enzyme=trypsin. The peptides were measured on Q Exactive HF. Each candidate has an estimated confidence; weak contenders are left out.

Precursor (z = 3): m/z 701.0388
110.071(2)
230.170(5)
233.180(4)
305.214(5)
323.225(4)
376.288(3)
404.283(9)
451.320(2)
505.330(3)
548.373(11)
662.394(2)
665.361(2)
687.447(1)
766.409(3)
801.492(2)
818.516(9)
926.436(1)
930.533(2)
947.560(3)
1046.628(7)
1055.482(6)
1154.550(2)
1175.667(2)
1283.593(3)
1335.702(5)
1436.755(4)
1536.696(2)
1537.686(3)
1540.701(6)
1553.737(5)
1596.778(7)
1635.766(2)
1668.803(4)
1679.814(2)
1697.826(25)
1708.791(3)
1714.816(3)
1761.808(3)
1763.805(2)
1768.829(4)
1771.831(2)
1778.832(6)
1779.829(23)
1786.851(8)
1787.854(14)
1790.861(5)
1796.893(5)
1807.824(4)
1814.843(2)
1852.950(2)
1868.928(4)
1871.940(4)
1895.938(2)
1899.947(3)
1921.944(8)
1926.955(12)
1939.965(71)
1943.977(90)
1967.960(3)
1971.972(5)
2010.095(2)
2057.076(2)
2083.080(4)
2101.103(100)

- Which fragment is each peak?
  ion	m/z
cleaved tag	305.21
a1	376.29
b1	404.28
y1	451.32
b2	505.33
y2	548.37
b3	665.36
y3-NH3	687.45
b4	766.41
y4-NH3	801.49
y4	818.52
b5	926.44
y5-NH3	930.53
y5	947.56
y6	1046.63
b6	1055.48
b7	1154.55
y7	1175.67
b8	1283.59
y8	1335.70
y9	1436.76
b10	1553.74
y10	1596.78
y11-H2O	1679.81
y11	1697.83
parent	2101.10

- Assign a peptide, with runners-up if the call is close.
  (tmtpro)-VTC(cam)TC(cam)EVENRPK(tmtpro) 99%

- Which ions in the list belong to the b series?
  b1, b2, b3, b4, b5, b6, b7, b8 and b10.

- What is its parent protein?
  Chimaerin (Chn3, A0ABK0KWI1), residues 50 to 61 (not unique: other genes encoding it, 1).